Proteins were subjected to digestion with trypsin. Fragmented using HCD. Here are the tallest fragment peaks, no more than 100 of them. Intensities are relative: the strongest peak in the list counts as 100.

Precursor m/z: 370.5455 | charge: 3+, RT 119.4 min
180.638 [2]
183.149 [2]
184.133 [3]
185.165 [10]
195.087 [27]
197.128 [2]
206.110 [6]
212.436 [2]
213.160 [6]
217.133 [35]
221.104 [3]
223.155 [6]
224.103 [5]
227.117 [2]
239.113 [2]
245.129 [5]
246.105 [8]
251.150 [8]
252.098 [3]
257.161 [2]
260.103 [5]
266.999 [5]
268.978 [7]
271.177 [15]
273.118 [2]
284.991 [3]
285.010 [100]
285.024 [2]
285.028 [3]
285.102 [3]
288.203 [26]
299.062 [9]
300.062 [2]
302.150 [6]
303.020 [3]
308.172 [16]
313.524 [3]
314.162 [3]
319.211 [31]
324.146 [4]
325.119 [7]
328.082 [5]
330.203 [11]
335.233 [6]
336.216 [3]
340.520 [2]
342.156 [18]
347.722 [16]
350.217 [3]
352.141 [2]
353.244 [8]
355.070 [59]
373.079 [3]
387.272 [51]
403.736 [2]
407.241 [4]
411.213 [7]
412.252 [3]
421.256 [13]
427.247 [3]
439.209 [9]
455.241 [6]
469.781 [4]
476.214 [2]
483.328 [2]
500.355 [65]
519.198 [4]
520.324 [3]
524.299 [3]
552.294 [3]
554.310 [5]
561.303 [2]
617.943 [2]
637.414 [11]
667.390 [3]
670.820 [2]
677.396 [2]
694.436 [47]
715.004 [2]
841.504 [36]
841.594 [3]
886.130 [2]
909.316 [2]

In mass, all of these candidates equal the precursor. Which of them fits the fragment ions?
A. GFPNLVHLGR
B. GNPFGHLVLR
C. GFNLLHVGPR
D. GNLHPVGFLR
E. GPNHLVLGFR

Best fit: B
Looking at matched b and y ions, we get 3 for A, 10 for B, 0 for C, 2 for D and 2 for E.

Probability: 99%
Identified fragments:
m/z 288.203: y_2
m/z 387.272: y_3
m/z 500.355: y_4
m/z 637.414: y_5
m/z 319.211: y_5++
m/z 694.436: y_6
m/z 347.722: y_6++
m/z 841.504: y_7
m/z 421.256: y_7++
m/z 469.781: y_8++
m/z 313.524: y_8+++
m/z 271.177: y_2-NH3
m/z 483.328: y_4-NH3
m/z 252.098: b_3-NH3
m/z 302.150: internal PFG
m/z 308.172: internal GHL
m/z 342.156: internal FGH
m/z 350.217: internal HLV
m/z 407.241: internal GHLV
m/z 439.209: internal PFGH
m/z 455.241: internal FGHL
m/z 552.294: internal PFGHL